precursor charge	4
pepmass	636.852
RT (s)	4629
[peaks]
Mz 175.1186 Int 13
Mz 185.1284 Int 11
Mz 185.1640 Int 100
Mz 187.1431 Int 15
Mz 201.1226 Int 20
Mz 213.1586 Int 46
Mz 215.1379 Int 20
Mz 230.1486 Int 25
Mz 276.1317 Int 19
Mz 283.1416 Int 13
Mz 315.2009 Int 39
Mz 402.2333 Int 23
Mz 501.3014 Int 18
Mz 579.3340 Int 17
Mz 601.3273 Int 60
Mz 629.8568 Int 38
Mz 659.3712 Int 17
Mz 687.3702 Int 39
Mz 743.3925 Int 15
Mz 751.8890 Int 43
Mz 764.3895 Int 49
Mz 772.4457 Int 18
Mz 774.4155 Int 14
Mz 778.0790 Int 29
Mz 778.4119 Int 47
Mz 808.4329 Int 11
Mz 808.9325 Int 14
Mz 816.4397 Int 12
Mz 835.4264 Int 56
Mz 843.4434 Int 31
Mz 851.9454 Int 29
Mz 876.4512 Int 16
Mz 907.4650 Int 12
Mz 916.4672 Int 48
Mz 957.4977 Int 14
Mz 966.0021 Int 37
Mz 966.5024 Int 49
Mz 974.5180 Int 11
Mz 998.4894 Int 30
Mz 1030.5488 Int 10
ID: VLTATKVESIEDTGSGVRVTVSPAK
Assignment confidence: very strong
Could also be: none close
Modified residues: none
Formula: C109H190N30O39
Intensity explained: 70%
Cleavages seen: 12 of 24
Neutral mass: 2543.379 Da
Order not shown by the fragments: V1-L2, T3-K6, G14-T20, P23-K25
What each peak is: y3 at 315.2009, y4 at 402.2333, y5 at 501.3014, y12²⁺ at 579.3340, y13²⁺ at 629.8568, y14²⁺ at 687.3702, y15²⁺ at 751.8890, y16²⁺ at 808.4329, y17²⁺ at 851.9454, y18²⁺ at 916.4672, y19²⁺ at 966.0021, y23³⁺ at 778.0790, b2 at 213.1586, y2-NH3 at 201.1226, y18-H2O²⁺ at 907.4650, y19-NH3²⁺ at 957.4977, b17-H2O²⁺ at 835.4264, a2 at 185.1640, LT-CO internal at 187.1431, LT internal at 215.1379, TK internal at 230.1486, y23³⁺ isotope at 778.4119, y16²⁺ isotope at 808.9325, y19²⁺ isotope at 966.5024

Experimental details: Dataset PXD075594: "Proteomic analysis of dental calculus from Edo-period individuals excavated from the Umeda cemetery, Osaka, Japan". Digestion protease: trypsin. Acquisition: HCD on Q Exactive Plus.